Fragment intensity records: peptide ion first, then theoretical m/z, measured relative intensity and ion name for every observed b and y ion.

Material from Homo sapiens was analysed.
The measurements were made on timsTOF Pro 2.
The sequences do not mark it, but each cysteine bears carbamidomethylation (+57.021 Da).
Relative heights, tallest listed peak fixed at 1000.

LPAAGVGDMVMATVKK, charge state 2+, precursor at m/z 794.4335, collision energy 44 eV
211.144=221 b2+; 275.208=910 y2+; 282.181=844 b3+; 353.218=336 b4+; 374.276=229 y3+; 410.240=524 b5+; 475.324=443 y4+; 509.308=590 b6+;
546.361=418 y5+; 566.330=361 b7+; 677.401=426 y6+; 681.357=688 b8+; 776.470=459 y7+; 812.397=336 b9+; 907.510=861 y8+; 911.466=394 b10+;
1022.537=484 y9+; 1079.559=771 y10+; 1113.543=82 b12+; 1178.627=500 y11+; 1235.649=729 y12+; 1306.686=729 y13+; 1313.659=820 b14+; 1377.723=1000 y14+

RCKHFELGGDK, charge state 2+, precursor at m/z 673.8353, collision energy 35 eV
319.161=405 y3+; 376.183=884 y4+; 445.234=479 b3+; 489.267=537 y5+; 582.293=190 b4+; 618.309=678 y6+; 729.361=719 b5+; 765.378=1000 y7+;
858.404=430 b6+; 902.437=306 y8+; 971.488=521 b7+; 1028.509=281 b8+; 1190.562=339 y10+; 1200.558=752 b10+

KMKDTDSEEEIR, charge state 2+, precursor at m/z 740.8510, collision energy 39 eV
288.203=284 y2+; 388.238=229 b3+; 417.246=264 y3+; 503.265=412 b4+; 546.288=626 y4+; 604.312=533 b5+; 675.331=887 y5+; 719.339=516 b6+;
762.363=209 y6+; 806.371=168 b7+; 877.390=330 y7+; 935.414=26 b8+; 978.437=658 y8+; 1064.456=299 b9+; 1093.464=1000 y9+; 1193.499=638 b10+;
1221.559=246 y10+; 1306.583=293 b11+; 1352.600=177 y11+

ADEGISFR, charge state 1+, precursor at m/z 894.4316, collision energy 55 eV
373.135=238 b4+; 409.219=219 y3+; 486.219=192 b5+; 579.325=185 y5+; 708.367=1000 y6+; 720.320=215 b7+; 823.394=70 y7+

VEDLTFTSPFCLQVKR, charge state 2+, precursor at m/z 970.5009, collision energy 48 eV
344.145=500 b3+; 530.341=381 y4+; 558.277=484 b5+; 643.425=762 y5+; 803.456=175 y6+; 806.393=468 b7+; 893.425=349 b8+; 950.524=357 y7+;
1047.577=1000 y8+; 1134.609=913 y9+; 1235.656=444 y10+; 1382.725=524 y11+; 1483.773=540 y12+

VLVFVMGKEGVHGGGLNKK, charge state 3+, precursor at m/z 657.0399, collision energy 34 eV
213.160=470 b2+; 312.228=853 b3+; 530.797=718 b10++; 548.299=685 y11++; 558.365=604 b5+; 580.331=953 b11++; 640.857=785 y13++; 689.405=510 b6+;
706.377=645 y14++; 746.427=362 b7+; 755.912=570 y15++; 829.446=819 y16++; 878.980=1000 y17++; 912.003=490 b18++; 935.522=409 y18++; 1411.747=315 y14+

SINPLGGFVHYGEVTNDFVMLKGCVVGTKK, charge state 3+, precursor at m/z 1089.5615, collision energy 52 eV
315.166=685 b3+; 412.219=580 b4+; 525.303=364 b5+; 582.325=389 b6+; 610.846=494 y11++; 639.346=315 b7+; 660.381=525 y12++; 733.915=1000 y13++;
786.396=130 b15++; 786.414=389 b8+; 885.483=420 b9+; 948.508=488 y17++; 974.465=401 b18++; 976.561=235 y9+; 1022.542=562 b10+; 1041.540=519 y19++;
1089.520=562 b20++; 1089.645=56 y10+; 1123.071=556 y20++; 1146.062=790 b21++; 1191.601=259 y21++; 1220.685=161 y11+; 1241.135=321 y22++; 1314.669=617 y23++;
1319.754=346 y12+; 1343.180=438 y24++; 1371.669=580 b13+; 1371.691=407 y25++; 1533.781=451 y28++

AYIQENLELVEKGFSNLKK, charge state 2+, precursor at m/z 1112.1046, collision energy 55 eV
476.250=516 b4+; 605.293=1000 b5+; 832.420=508 b7+; 921.552=167 y8+; 961.463=437 b8+; 1050.594=619 y9+; 1149.663=667 y10+; 1262.747=405 y11+;
1302.658=556 b11+; 1391.789=619 y12+; 1504.873=87 y13+

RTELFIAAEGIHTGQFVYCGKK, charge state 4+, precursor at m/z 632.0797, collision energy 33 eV
332.229=162 y3+; 380.721=443 b6++; 387.199=242 b3+; 416.240=328 b7++; 492.260=341 y4+; 500.283=554 b4+; 544.790=239 b10++; 594.298=102 y10++;
647.351=640 b5+; 655.323=1000 y5+; 662.827=248 y11++; 669.862=315 b12++; 720.386=198 b13++; 747.880=172 y13++; 754.392=83 y6+; 760.435=220 b6+;
812.401=252 y14++; 812.926=124 b15++; 831.472=306 b7+; 847.920=268 y15++; 883.438=806 y16++; 886.460=242 b16++; 901.460=420 y7+; 902.509=73 b8+;
935.994=398 b17++; 1017.526=220 b18++; 1031.552=140 b9+; 1086.540=166 y9+; 1187.588=248 y10+; 1201.658=347 b11+; 1324.647=64 y11+; 1494.752=252 y13+